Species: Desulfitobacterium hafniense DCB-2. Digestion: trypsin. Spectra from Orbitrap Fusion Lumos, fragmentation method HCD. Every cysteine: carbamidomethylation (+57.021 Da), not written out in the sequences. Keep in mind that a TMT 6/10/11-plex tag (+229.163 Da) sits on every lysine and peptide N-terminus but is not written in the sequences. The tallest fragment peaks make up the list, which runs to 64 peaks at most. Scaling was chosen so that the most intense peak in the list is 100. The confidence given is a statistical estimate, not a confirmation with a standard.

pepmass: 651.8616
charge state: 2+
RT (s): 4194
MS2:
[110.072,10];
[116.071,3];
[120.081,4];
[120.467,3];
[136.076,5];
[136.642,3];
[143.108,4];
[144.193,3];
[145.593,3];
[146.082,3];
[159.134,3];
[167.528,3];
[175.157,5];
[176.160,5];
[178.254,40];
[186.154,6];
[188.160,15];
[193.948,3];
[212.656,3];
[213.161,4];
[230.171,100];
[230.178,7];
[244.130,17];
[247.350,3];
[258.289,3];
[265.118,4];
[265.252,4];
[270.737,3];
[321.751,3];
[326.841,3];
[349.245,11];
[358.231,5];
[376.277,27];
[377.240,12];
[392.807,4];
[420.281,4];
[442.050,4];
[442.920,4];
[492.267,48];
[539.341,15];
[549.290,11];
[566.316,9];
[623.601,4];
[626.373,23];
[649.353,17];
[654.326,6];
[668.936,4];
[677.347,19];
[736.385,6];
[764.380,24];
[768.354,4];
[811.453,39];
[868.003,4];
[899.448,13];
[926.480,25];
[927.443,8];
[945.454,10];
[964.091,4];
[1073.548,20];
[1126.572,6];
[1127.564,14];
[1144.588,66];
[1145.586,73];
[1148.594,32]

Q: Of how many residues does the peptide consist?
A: 7 residues in total.

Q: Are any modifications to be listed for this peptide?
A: The answer is no.

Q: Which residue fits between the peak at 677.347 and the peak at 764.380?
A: Observed difference: 87.033. Matching residue: serine (S). Residue mass: 87.032.

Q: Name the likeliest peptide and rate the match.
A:
1. FDGQSYK - very high, 99%

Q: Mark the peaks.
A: 120.081 (imm. F); 136.076 (imm. Y); 230.171 (whole tag); 349.245 (a1); 376.277 (y1); 377.240 (b1); 492.267 (b2); 539.341 (y2); 549.290 (b3); 626.373 (y3); 649.353 (a4); 677.347 (b4); 736.385 (a5); 764.380 (b5); 811.453 (y5); 899.448 (a6); 926.480 (y6); 927.443 (b6)

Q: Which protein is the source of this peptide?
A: DNA topoisomerase (ATP-hydrolyzing) (Dhaf_2676, B8FW90), residues 105 to 111.

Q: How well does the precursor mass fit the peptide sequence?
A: m/z calculated: 651.8583. Resulting error: +5.0 ppm.